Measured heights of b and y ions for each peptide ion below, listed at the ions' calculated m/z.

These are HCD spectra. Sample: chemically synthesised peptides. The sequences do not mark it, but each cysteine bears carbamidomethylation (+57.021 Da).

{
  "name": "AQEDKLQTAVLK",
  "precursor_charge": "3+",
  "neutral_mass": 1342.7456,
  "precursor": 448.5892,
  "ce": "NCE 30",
  "mz": [147.113, 200.103, 260.197, 329.146, 359.265, 430.302, 444.173, 450.797, 457.733, 508.311, 531.350, 572.832, 636.862, 659.409, 685.352, 772.493, 900.588, 1015.615],
  "intensity": [96.1, 100.0, 92.1, 7.8, 29.4, 31.4, 2.0, 54.9, 2.0, 60.8, 72.6, 84.3, 7.8, 72.6, 2.0, 78.4, 9.8, 3.9],
  "ann": ["y1", "b2", "y2", "b3", "y3", "y4", "b4", "y8++", "b8++", "y9++", "y5", "y10++", "y11++", "y6", "b6", "y7", "y8", "y9"]
}

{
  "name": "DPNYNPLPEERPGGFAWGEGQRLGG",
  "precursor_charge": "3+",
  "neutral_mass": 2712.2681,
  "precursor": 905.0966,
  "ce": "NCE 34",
  "mz": [213.087, 327.130, 402.246, 490.193, 587.326, 604.236, 694.839, 701.289, 716.369, 772.889, 773.390, 837.411, 901.932, 950.458, 959.469, 1007.000, 1030.506, 1055.527, 1112.548, 1194.080, 1234.596, 1251.101, 1388.671],
  "intensity": [18.1, 31.9, 1.1, 14.9, 11.7, 11.7, 1.1, 1.1, 2.1, 10.6, 14.9, 18.1, 2.1, 53.2, 3.2, 7.4, 2.1, 100.0, 33.0, 11.7, 1.1, 4.3, 4.3],
  "ann": ["b2", "b3", "y4", "b4", "y6", "b5", "y14++", "b6", "y7", "y15++", "y8", "y16++", "y17++", "y18++", "y9", "y19++", "y10", "y20++", "y21++", "y22++", "y12", "y23++", "y14"]
}

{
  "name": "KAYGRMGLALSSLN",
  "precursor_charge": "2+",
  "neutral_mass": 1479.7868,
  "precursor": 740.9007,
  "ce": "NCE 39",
  "mz": [133.061, 200.139, 246.145, 333.177, 363.203, 382.697, 420.209, 439.239, 474.758, 531.292, 574.816, 576.325, 618.332, 707.366, 764.387, 877.471, 948.508, 1061.577, 1118.599, 1148.625, 1235.656, 1281.662, 1352.699],
  "intensity": [100.0, 17.4, 40.6, 2.9, 5.8, 5.8, 4.3, 23.2, 44.9, 26.1, 10.1, 10.1, 8.7, 2.9, 8.7, 21.7, 58.0, 20.3, 7.2, 8.7, 13.0, 11.6, 7.2],
  "ann": ["y1", "b2", "y2", "y3", "b3", "b7++", "y4", "b8++", "b9++", "y10++", "b11++", "b5", "b12++", "b6", "b7", "b8", "b9", "y10", "y11", "b11", "b12", "y12", "y13"]
}

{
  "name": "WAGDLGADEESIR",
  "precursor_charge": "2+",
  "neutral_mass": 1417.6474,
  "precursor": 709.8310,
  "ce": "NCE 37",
  "mz": [175.119, 258.124, 288.203, 315.145, 375.235, 430.172, 504.278, 543.256, 633.320, 748.347, 819.384, 876.406, 989.490, 1104.517, 1161.538, 1232.575],
  "intensity": [28.0, 23.0, 6.0, 7.0, 23.0, 8.0, 22.0, 2.0, 62.0, 22.0, 22.0, 100.0, 65.0, 13.0, 65.0, 40.0],
  "ann": ["y1", "b2", "y2", "b3", "y3", "b4", "y4", "b5", "y5", "y6", "y7", "y8", "y9", "y10", "y11", "y12"]
}

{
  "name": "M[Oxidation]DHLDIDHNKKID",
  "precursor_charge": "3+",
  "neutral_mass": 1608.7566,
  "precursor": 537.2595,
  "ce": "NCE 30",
  "mz": [134.045, 247.129, 263.070, 309.184, 375.224, 377.714, 400.129, 428.679, 435.227, 491.769, 497.208, 503.319, 513.213, 549.283, 554.230, 605.825, 617.362, 618.277, 628.240, 674.354, 682.325, 731.868, 741.324, 754.421, 856.351, 869.448, 1107.452],
  "intensity": [13.0, 25.0, 20.0, 4.0, 14.0, 100.0, 21.0, 4.0, 9.0, 50.0, 9.0, 12.0, 6.0, 19.0, 11.0, 45.0, 29.0, 14.0, 38.0, 40.0, 28.0, 24.0, 6.0, 9.0, 46.0, 4.0, 4.0],
  "ann": ["y1", "y2", "b2", "y5++", "y3", "y6++", "b3", "b7++", "y7++", "y8++", "b8++", "y4", "b4", "y9++", "b9++", "y10++", "y5", "b10++", "b5", "y11++", "b11++", "y12++", "b6", "y6", "b7", "y7", "b9"]
}

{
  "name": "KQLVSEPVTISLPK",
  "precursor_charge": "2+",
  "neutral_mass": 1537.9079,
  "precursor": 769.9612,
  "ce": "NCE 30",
  "mz": [147.113, 244.166, 257.161, 357.250, 370.245, 444.282, 469.313, 491.782, 535.808, 556.345, 557.366, 585.342, 591.840, 641.884, 658.413, 685.388, 696.909, 705.914, 757.482, 854.535, 881.509, 982.557, 983.577, 1070.609, 1095.641, 1169.678, 1182.673, 1282.762, 1295.757, 1410.820],
  "intensity": [12.0, 100.0, 14.0, 7.0, 15.0, 14.0, 17.0, 4.0, 3.0, 6.0, 31.0, 20.0, 2.0, 4.0, 96.0, 16.0, 8.0, 3.0, 23.0, 37.0, 100.0, 8.0, 10.0, 44.0, 6.0, 28.0, 9.0, 33.0, 18.0, 7.0],
  "ann": ["y1", "y2", "b2", "y3", "b3", "y4", "b4", "b9++", "y10++", "b5", "y5", "y11++", "b11++", "y12++", "y6", "b6", "b13++", "y13++", "y7", "y8", "b8", "b9", "y9", "y10", "b10", "y11", "b11", "y12", "b12", "y13"]
}

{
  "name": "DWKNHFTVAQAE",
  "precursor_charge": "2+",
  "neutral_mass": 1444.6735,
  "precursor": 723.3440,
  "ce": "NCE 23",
  "mz": [148.060, 219.098, 302.114, 347.156, 418.193, 550.270, 572.791, 614.299, 618.309, 649.817, 665.831, 681.310, 828.379, 929.426, 1028.495, 1099.532, 1227.591],
  "intensity": [16.7, 33.3, 16.7, 25.0, 25.0, 16.7, 8.3, 100.0, 8.3, 83.3, 33.3, 8.3, 16.7, 8.3, 33.3, 33.3, 16.7],
  "ann": ["y1", "y2", "b2", "y3", "y4", "b9++", "y10++", "b10++", "y6", "b11++", "y11++", "b5", "b6", "b7", "b8", "b9", "b10"]
}

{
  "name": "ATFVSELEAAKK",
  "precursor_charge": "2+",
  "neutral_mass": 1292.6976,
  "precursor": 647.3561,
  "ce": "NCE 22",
  "mz": [147.113, 173.092, 275.208, 320.160, 346.245, 417.282, 419.229, 438.245, 487.779, 506.261, 546.325, 561.314, 574.303, 611.838, 635.304, 659.409, 748.388, 788.451, 875.483, 877.430, 948.467, 974.552, 1019.504, 1121.620, 1147.599],
  "intensity": [14.0, 14.0, 7.0, 27.0, 4.0, 10.0, 23.0, 3.0, 11.0, 6.0, 10.0, 100.0, 1.0, 20.0, 4.0, 17.0, 4.0, 16.0, 85.0, 4.0, 3.0, 27.0, 5.0, 16.0, 2.0],
  "ann": ["y1", "b2", "y2", "b3", "y3", "y4", "b4", "y8++", "y9++", "b5", "y5", "y10++", "b11++", "y11++", "b6", "y6", "b7", "y7", "y8", "b8", "b9", "y9", "b10", "y10", "b11"]
}

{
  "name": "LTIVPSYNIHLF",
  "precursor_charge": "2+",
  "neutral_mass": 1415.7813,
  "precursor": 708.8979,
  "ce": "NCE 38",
  "mz": [166.086, 215.139, 279.170, 328.223, 416.229, 427.292, 495.756, 529.313, 643.356, 806.420, 893.452, 990.504, 1089.573],
  "intensity": [2.1, 100.0, 8.5, 17.0, 66.0, 2.1, 10.6, 6.4, 6.4, 6.4, 6.4, 27.7, 4.3],
  "ann": ["y1", "b2", "y2", "b3", "y3", "b4", "y8++", "y4", "y5", "y6", "y7", "y8", "y9"]
}